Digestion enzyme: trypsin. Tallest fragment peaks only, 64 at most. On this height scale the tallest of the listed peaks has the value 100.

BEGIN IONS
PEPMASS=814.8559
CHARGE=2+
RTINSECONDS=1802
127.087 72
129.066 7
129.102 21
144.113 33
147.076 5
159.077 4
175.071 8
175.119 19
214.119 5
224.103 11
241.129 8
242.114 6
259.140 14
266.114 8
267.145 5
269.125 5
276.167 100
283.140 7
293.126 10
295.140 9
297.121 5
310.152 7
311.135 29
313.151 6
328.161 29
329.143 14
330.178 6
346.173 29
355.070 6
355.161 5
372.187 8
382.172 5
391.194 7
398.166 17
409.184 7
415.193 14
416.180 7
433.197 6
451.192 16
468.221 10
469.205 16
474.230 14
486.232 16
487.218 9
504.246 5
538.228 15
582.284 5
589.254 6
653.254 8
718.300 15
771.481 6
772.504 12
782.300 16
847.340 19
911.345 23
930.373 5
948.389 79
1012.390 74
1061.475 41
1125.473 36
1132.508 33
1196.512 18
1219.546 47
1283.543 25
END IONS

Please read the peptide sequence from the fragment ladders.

The precursor's neutral mass is 1627.697 Da, given m/z 814.8559 and charge 2+.

y ions read from the C-terminal end; the starting point is water plus a proton (19.018):
y1 175.119: +156.101 = R
y2 276.167: +101.048 = T
y3 391.194: +115.027 = D
y4 538.228: +147.034 = M(+15.99)
y5 653.254: +115.026 = D
y6 782.300: +129.046 = E
y7 911.345: +129.045 = E
y8 1012.390: +101.045 = T
y9 1125.473: +113.083 = L/I
y10 1196.512: +71.039 = A
y11 1283.543: +87.031 = S
Step from the last y ion to MH+: 345.16 = an unassigned stretch

b series (read from the N-terminus; start 1.007, a proton):
b2 175.071: +174.064 = a gap that could be A + C, or S + S
b3 346.173: +171.102 = K(+43.01)
b5 504.246: +158.073 = a gap that could be A + S, or G + T

What the steps support is [gap 174.064]K[Carbamyl]SALTEEDM[Oxidation]DTR; they leave the rest open. Read L as L or I.

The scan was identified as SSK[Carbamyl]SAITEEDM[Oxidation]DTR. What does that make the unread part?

SS weighs 174.064, for the gap of 174.064.
The whole peptide comes to 1627.700 Da, against 1627.697 measured.

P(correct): 0.90
Identified fragments: [(147.076, "a2"), (159.077, "SA internal"), (175.071, "b2"), (175.119, "y1"), (259.140, "y2-NH3"), (276.167, "y2"), (328.161, "b3-H2O"), (329.143, "b3-NH3"), (330.178, "K[Carbamyl]SA internal"), (346.173, "b3"), (391.194, "y3"), (415.193, "b4-H2O"), (416.180, "b4-NH3"), (474.230, "y4-CH4SO"), (486.232, "b5-H2O"), (487.218, "b5-NH3"), (504.246, "b5"), (538.228, "y4"), (589.254, "y5-CH4SO"), (653.254, "y5"), (718.300, "y6-CH4SO"), (782.300, "y6"), (847.340, "y7-CH4SO"), (911.345, "y7"), (948.389, "y8-CH4SO"), (1012.390, "y8"), (1061.475, "y9-CH4SO"), (1125.473, "y9"), (1132.508, "y10-CH4SO"), (1196.512, "y10"), (1219.546, "y11-CH4SO"), (1283.543, "y11")]